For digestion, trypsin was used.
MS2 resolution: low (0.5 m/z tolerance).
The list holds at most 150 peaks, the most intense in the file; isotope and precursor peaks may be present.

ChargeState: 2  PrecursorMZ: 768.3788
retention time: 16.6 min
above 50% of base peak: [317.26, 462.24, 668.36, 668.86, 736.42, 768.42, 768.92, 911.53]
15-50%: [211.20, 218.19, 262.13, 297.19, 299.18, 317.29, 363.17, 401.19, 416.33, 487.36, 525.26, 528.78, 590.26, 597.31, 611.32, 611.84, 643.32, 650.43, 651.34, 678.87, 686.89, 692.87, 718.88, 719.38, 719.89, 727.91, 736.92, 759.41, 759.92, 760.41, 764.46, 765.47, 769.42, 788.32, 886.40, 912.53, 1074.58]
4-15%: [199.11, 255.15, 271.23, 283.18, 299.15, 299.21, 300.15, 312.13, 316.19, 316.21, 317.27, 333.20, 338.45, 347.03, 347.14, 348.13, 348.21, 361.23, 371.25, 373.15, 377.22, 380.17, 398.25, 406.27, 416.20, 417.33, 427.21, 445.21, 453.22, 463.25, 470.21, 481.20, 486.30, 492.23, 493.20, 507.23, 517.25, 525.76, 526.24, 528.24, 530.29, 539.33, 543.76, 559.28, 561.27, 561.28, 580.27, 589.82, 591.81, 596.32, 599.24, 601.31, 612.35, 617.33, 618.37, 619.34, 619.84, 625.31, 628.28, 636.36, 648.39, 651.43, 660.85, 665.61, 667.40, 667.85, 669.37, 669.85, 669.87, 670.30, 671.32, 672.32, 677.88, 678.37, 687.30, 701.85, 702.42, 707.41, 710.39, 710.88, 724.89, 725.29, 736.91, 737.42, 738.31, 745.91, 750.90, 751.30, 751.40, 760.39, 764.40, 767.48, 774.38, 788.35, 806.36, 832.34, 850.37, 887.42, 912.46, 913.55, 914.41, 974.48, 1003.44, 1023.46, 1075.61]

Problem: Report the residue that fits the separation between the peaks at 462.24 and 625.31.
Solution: The step is 163.07; tyrosine (Y) has residue mass 163.06 and matches it.

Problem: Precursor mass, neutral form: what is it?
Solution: It comes to 1534.743 Da, via (m/z − 1.00728) × 2.

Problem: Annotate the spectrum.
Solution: 218.19 is y2 +AK | 317.26 is y3 +V | 416.33 is y4 +V | 487.36 is y5 +A | 650.43 is y6 +Y | 764.46 is y7 +N | 911.53 is y8 +F | 1074.58 is y9 +Y | 668.36 is y11 2+ +NM[Oxidation] | 718.88 is y12 2+ +T | 462.24 is b4 | 625.31 is b5 +Y | 886.40 is b7 +FN | 299.21 is y3-H2O | 297.19 is b3-H2O | 445.21 is b4-NH3 | 597.31 is a5 | 759.41 is parent-H2O 2+ | 417.33 is y4 isotope | 463.25 is b4 isotope | 651.34 is y6 isotope | 887.42 is b7 isotope | 912.46 is y8 isotope | 1075.61 is y9 isotope

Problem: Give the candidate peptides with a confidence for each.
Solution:
#1 VTNM[Oxidation]YFNYAVVAK (0.99)

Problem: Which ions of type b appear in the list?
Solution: b4, b5 and b7.

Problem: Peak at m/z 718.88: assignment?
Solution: m/z 718.88 represents y12 2+, namely the last 12 residues (TNMYFNYAVVAK), charge 2+.

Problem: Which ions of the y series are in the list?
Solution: y2, y3, y4, y5, y6, y7, y8, y9, y11 and y12.